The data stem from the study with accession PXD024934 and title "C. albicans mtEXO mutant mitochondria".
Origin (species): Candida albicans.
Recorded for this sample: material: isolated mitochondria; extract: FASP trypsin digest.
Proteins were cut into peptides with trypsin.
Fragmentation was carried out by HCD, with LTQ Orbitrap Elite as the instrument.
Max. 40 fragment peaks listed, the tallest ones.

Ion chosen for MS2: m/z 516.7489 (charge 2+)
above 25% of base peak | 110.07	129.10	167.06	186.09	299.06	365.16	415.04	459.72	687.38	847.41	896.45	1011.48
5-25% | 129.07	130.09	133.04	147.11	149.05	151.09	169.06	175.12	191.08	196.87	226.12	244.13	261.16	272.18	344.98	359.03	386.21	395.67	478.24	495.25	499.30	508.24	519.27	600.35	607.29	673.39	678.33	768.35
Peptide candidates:
#1 GQC(+57.02)STINPR | 99%
Modified residues: carbamidomethylation on C3; Molecular formula: C40H69N15O15S; Share of listed intensity explained: 22%; Bonds covered: 7 of 8; From protein: Xaa-Pro aminopeptidase (CAALFM_C200360CA, A0A1D8PG26); Position in protein: 480-488; Taxon: Candida albicans; Residues whose order the peaks leave open: G1-Q2
Assignments: 133.04 imm(C(cam)), 169.06 b2-NH3, 175.12 y1, 186.09 b2, 272.18 y2, 386.21 y3, 499.30 y4, 508.24 prec-NH3++, 600.35 y5, 687.38 y6, 847.41 y7